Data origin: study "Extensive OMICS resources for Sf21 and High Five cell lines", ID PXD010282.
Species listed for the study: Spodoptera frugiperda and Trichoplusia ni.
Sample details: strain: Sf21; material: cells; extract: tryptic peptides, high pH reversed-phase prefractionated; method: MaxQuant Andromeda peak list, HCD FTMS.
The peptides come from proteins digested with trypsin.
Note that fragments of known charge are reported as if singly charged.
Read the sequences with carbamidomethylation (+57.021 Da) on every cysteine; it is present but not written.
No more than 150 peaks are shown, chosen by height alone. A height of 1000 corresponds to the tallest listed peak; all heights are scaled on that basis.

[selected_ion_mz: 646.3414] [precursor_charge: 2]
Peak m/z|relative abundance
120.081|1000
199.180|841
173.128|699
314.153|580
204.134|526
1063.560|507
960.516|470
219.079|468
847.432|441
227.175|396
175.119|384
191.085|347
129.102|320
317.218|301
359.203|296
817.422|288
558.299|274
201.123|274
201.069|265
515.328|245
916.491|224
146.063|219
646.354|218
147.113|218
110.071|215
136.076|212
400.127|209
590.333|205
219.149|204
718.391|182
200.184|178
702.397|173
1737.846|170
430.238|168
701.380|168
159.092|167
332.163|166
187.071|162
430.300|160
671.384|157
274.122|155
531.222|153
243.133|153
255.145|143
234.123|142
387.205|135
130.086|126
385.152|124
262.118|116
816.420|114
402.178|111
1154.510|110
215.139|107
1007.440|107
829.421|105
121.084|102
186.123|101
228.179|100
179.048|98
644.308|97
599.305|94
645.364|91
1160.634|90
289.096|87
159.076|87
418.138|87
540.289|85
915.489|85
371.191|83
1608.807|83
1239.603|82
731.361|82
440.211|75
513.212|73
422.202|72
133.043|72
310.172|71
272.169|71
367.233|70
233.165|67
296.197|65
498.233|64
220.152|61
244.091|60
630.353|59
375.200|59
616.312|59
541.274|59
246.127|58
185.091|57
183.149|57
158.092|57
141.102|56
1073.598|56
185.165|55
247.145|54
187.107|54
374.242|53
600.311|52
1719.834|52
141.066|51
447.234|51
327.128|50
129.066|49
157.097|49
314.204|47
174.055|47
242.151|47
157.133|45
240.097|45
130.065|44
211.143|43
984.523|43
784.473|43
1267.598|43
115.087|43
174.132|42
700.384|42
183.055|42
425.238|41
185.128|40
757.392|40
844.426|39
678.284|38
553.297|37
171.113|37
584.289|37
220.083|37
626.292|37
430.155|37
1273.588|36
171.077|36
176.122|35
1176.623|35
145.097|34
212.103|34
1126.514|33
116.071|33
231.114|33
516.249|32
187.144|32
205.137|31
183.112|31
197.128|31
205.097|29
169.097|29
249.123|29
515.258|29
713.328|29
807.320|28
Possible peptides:
- MSILEQCLLGK, confident, 99%
Calculated monoisotopic mass: 1290.6676 Da; Precursor error: +0.5 ppm; Backbone bonds with an ion: 10 of 10; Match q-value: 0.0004; Observed mass: 1290.668 Da; Stretches of unproven order: none
Ion assignments:
m/z 147.113: y1 +K
m/z 204.134: y2 +G
m/z 317.218: y3 +L
m/z 430.300: y4 +L
m/z 590.333: y5 +C
m/z 718.391: y6 +Q
m/z 847.432: y7 +E
m/z 960.516: y8 +L
m/z 1073.598: y9 +I
m/z 1160.634: y10 +S
m/z 219.079: b2 +MS
m/z 332.163: b3 +I
m/z 129.102: y1-H2O
m/z 130.086: y1-NH3
m/z 186.123: y2-H2O
m/z 187.107: y2-NH3
m/z 829.421: y7-H2O
m/z 201.069: b2-H2O
m/z 314.153: b3-H2O
m/z 191.085: a2
m/z 296.197: internal-SIL-H2O
m/z 314.204: internal-SIL
m/z 371.191: internal-LEQ
m/z 387.205: internal-CLL
m/z 400.127: internal-EQC-H2O
m/z 402.178: internal-QCL
m/z 418.138: internal-EQC
m/z 531.222: internal-LEQC
m/z 133.043: imm. C(cam)
m/z 205.137: y2 iso1
m/z 220.083: b2 iso1